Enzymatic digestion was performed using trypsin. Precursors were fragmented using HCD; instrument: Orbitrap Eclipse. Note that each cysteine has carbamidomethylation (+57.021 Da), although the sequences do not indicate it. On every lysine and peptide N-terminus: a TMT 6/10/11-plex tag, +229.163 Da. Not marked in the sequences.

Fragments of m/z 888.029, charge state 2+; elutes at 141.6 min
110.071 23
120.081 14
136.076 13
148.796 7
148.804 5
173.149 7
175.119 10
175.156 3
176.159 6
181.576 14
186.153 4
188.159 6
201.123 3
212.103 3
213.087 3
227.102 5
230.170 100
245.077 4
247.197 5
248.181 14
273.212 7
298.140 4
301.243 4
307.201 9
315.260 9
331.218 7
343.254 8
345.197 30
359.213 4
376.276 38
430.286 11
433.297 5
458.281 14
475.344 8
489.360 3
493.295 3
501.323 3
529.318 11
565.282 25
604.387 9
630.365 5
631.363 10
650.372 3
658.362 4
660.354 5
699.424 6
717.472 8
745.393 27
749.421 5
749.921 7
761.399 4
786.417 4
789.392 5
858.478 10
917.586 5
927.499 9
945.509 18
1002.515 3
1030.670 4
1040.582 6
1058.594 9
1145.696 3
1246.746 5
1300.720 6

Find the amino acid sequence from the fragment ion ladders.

The precursor ion at m/z 888.029 carries charge 2+, so its neutral mass is 1774.043 Da.

Starting from water plus a proton (19.018), the y series reads from the C-terminus:
y1 376.276: +357.258 = K(+229.16)
y2 475.344: +99.068 = V
y3 604.387: +129.043 = E
y4 717.472: +113.085 = L/I
y6 917.586: +200.114 = possibly L/I + S, or T + V
y7 1030.670: +113.084 = L/I
y8 1145.696: +115.026 = D
y9 1246.746: +101.050 = T
The gap from the last y ion to the whole peptide (MH+) is 528.30, which corresponds to residues left unassigned

The b series goes from the N-terminus, and its starting value is a proton (1.007):
b1 345.197: +344.190 = D with the terminal +229.16
b2 458.281: +113.084 = L/I
b3 529.318: +71.037 = A
b4 630.365: +101.047 = T
b5 745.393: +115.028 = D
b6 858.478: +113.085 = L/I
b7 945.509: +87.031 = S
b8 1058.594: +113.085 = L/I
b10 1300.720: +242.126 = possibly E + L/I
MH+ - H2O - last b ion: 456.32 = possibly K(+229.16) + V

The peptide matched here is DLATDLSLIEVK; its mass is calculated as 1774.049 Da. Caveat: nothing in these steps tells L from I.

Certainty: confident
Ion assignments:
230.170 whole tag
345.197 b1
376.276 y1
430.286 a2
458.281 b2
475.344 y2
501.323 a3
529.318 b3
604.387 y3
630.365 b4
717.472 y4
745.393 b5
858.478 b6
917.586 y6
927.499 b7-H2O
945.509 b7
1030.670 y7
1040.582 b8-H2O
1058.594 b8
1145.696 y8
1246.746 y9
1300.720 b10